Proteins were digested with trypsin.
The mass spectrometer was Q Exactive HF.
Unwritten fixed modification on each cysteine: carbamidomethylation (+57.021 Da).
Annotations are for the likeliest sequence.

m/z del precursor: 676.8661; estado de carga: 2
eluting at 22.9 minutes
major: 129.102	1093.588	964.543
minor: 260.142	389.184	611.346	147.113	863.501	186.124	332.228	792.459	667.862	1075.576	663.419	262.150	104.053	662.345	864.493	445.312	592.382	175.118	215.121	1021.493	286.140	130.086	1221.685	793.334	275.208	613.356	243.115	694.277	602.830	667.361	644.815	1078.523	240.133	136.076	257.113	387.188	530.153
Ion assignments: y1+ +K 147.113 | y2+ +K 275.208 | y3+ +G 332.228 | y4+ +L 445.312 | y5+ +F 592.382 | y6+ +A 663.419 | y7+ +E 792.459 | y8+ +A 863.501 | y9+ +T 964.543 | y10+ +E 1093.588 | y11+ +K 1221.685 | y11++ 611.346 | b2+ +MK 260.142 | b3+ +E 389.184 | b9+ 1021.493 | b10+ +G 1078.523 | y1-H2O+ 129.102 | y1-NH3+ 130.086 | y10-H2O+ 1075.576 | y11-NH3++ 602.830 | b2-NH3+ 243.115 | precursor-H2O++ 667.862 | internal-GK 186.124 | M immonium 104.053
Likeliest peptide: MKETAEAFLGKK
Est. probability: 99%
Other contenders: nothing close
Elemental formula: C60H101N15O18S; Explained intensity: 86%; Bonds covered: 11 of 11; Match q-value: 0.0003; Observed mass: 1351.718 Da; Order taken from the database: none